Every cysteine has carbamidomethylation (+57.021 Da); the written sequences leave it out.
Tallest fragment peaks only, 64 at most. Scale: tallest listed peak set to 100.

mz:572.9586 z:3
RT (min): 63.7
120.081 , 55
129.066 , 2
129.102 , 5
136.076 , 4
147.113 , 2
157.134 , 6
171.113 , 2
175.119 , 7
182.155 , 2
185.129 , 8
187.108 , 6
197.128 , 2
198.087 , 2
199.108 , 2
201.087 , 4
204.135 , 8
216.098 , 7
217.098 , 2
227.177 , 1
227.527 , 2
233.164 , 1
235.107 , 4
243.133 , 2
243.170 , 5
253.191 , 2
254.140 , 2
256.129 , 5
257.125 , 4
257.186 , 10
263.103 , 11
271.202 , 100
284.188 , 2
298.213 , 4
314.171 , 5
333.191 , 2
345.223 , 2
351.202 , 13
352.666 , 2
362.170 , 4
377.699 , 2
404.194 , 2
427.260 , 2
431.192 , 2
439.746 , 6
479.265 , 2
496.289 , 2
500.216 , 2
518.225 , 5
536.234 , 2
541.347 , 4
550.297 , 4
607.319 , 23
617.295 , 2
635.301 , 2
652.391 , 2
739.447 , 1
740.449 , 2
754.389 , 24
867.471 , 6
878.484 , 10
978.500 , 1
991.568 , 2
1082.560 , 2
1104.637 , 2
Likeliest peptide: FDVSSVSQLFGAQFGK
Reliability: 99%
Modifications: none
Explained intensity: 48%
Cleavages seen: 12 of 15
Source protein: Lipoprotein (MXAN_5331, Q1D1J2)
Residues: 150-165
Protein's organism: Myxococcus xanthus
Peak annotations:
m/z 120.081: F immonium
m/z 129.066: internal-GA
m/z 129.102: y_1-H2O
m/z 147.113: y_1
m/z 187.108: y_2-NH3
m/z 198.087: internal-SQ-H2O
m/z 204.135: y_2
m/z 216.098: internal-SQ
m/z 235.107: a_2
m/z 257.125: internal-GAQ
m/z 263.103: b_2
m/z 333.191: y_3-H2O
m/z 351.202: y_3
m/z 362.170: b_3
m/z 377.699: y_7^2
m/z 404.194: internal-FGAQ
m/z 431.192: b_4-H2O
m/z 479.265: y_4
m/z 518.225: b_5-H2O
m/z 536.234: b_5
m/z 550.297: y_5
m/z 607.319: y_6
m/z 617.295: b_6-H2O
m/z 635.301: b_6
m/z 754.389: y_7
m/z 867.471: y_8
m/z 978.500: y_9-NH3
m/z 1082.560: y_10

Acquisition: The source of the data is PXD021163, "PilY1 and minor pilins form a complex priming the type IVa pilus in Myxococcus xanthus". Taxon: Myxococcus xanthus DK 1622. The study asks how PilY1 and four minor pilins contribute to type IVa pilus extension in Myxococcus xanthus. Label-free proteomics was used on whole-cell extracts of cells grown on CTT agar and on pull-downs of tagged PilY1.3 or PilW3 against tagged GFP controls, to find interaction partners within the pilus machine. Experimental condition: strain: DK1622 derivative. The sample was digested using trypsin. The data come from Q Exactive.